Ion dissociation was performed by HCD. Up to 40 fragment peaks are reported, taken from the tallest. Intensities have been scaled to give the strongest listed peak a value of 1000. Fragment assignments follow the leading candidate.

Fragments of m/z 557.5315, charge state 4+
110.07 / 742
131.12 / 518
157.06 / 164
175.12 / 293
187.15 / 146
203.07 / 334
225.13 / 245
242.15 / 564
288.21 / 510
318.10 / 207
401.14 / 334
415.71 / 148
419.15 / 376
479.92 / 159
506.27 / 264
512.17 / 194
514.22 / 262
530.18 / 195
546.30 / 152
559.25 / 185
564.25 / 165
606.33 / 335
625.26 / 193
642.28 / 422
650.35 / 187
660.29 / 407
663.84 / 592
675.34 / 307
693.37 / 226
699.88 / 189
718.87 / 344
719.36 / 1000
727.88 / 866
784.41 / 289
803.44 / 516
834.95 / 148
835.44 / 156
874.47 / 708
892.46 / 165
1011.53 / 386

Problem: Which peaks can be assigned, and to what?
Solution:
immonium H	110.07
y1	175.12
int SD	203.07
b2-NH3	225.13
b2	242.15
y2	288.21
int SDD	318.10
int SDDT	419.15
y8^2	506.27
y4	546.30
b5	559.25
y10^2	606.33
b6-H2O	642.28
b6	660.29
y11^2	663.84
y5	675.34
y12-H2O^2	718.87
y12-NH3^2	719.36
y12^2	727.88
y13^2	784.41
y6	803.44
y14^2	834.95
y7	874.47
y15^2	892.46
y8	1011.53

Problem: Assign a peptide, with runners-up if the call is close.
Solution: LQSDDTIQDSLHAKEEELR, secure

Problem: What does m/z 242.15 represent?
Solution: m/z 242.15 represents b2, namely the first 2 residues (LQ), charge 1+.